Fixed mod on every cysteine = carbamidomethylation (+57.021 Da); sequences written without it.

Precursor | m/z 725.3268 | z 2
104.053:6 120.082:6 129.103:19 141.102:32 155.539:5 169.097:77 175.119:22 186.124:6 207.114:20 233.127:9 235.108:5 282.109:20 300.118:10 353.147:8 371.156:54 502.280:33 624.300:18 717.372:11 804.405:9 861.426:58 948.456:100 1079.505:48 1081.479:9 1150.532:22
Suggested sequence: DSPAMSGSSQPMVR
Conf.: firm
Next best: none found
Formula: C57H96N18O22S2
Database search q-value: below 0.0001
Protein: Amino acid ABC transporter ATP-binding protein, PAAT family (Pden_4668, A1BB35)
Precursor neutral mass: 1448.639 Da
Matched peaks:
ion	m/z
immonium M	104.053
internal-PA-CO	141.102
internal-PA	169.097
y1+	175.119
b3-H2O+	282.109
b3+	300.118
b4-H2O+	353.147
b4+	371.156
y4+	502.280
y12++	624.300
y6+	717.372
y7+	804.405
y8+	861.426
y9+	948.456
y10+	1079.505
y11+	1150.532

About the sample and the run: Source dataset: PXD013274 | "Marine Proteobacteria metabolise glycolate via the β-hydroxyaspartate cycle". The analysed material came from Paracoccus denitrificans PD1222. Sample details: strain: PD1222; material: cells; time: mid-exponential phase; extract: SDS lysate, tryptic peptides (SP3). Digest: trypsin. The data come from Q Exactive.